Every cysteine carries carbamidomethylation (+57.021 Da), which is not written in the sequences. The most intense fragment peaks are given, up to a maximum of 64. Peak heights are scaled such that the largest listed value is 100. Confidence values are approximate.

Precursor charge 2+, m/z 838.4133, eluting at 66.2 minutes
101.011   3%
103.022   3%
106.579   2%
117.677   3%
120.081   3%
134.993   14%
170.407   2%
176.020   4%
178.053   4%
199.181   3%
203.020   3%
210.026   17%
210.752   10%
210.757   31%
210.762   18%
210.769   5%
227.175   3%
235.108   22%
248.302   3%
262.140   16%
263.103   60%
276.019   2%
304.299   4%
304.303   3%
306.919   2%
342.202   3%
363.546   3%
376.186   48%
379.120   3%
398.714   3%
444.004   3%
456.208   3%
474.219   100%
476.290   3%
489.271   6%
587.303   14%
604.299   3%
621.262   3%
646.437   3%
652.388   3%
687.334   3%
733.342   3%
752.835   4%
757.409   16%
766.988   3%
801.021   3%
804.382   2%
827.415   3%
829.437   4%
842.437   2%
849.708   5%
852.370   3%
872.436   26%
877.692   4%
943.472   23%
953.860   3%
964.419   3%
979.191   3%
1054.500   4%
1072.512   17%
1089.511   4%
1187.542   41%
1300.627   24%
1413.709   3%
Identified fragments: 262.14 = y2, 474.22 = y4, 587.30 = y5, 757.41 = y7, 872.44 = y8, 943.47 = y9, 1072.51 = y10, 1187.54 = y11, 1300.63 = y12, 1413.71 = y13, 263.10 = b2, 376.19 = b3, 489.27 = b4, 604.30 = b5, 733.34 = b6, 804.38 = b7, 1089.51 = b10, 456.21 = y4-H2O, 1054.50 = y10-H2O, 235.11 = a2, 199.18 = int(LL-CO), 227.18 = int(LL), 342.20 = int(LLD), 120.08 = F immonium
Likeliest peptide: DFLLDEAN[+0.9840]GLLPDDK, probability 0.90
PTMs: deamidation on N8; Elemental formula: C74H114N16O28; Calculated mass: 1674.7988 Da; Share of listed intensity explained: 69%; Neutral mass: 1674.812 Da; Order not fixed by the main ion series: D1-F2, G9-L10, P12-D13, D14-K15

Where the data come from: The sample was prepared from Homo sapiens. The sample was digested using trypsin. Fragmentation method: HCD.